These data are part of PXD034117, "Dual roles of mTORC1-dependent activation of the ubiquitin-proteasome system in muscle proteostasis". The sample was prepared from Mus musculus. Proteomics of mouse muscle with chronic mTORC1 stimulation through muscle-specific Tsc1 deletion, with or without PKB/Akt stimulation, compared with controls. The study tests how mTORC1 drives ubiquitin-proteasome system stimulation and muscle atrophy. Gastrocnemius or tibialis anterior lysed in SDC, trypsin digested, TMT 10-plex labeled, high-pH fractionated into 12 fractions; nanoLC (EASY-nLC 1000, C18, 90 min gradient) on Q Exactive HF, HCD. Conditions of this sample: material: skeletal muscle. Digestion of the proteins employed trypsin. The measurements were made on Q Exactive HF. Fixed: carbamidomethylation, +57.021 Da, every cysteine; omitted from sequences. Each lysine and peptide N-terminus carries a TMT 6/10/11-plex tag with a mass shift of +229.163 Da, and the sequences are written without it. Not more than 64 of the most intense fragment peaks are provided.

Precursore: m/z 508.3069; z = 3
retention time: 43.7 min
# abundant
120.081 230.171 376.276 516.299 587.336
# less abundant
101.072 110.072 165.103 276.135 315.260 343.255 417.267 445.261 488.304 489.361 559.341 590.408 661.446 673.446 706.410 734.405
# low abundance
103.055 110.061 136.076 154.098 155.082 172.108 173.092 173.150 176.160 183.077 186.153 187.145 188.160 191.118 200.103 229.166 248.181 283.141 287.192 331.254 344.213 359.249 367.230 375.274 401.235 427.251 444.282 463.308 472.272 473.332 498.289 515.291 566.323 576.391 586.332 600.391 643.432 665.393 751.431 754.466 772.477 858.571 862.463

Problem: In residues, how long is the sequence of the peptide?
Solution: The peptide is 11 residues long.

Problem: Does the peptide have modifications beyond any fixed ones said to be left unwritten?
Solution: None.

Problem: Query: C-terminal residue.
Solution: It is lysine (K).

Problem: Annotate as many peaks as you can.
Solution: 376.276 is y1 +K, 489.361 is y2 +L, 590.408 is y3 +T, 661.446 is y4 +A, 287.192 is b1 +G, 344.213 is b2 +G, 445.261 is b3 +T, 516.299 is b4 +A, 587.336 is b5 +A, 734.405 is b6 +F, 862.463 is b7 +Q, 359.249 is y1-NH3, 643.432 is y4-H2O, 772.477 is y5-NH3, 427.251 is b3-H2O, 498.289 is b4-H2O, 417.267 is a3, 488.304 is a4, 559.341 is a5, 706.410 is a6, 155.082 is int TA-H2O, 172.108 is int QA-CO, 173.092 is int TA, 200.103 is int QA, 276.135 is int FQ, 101.072 is imm. Q, 120.081 is imm. F, 230.171 is tag ion

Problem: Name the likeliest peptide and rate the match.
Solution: GGTAAFQATLK
Est. probability: 99%

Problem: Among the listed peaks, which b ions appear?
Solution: b1, b2, b3, b4, b5, b6 and b7.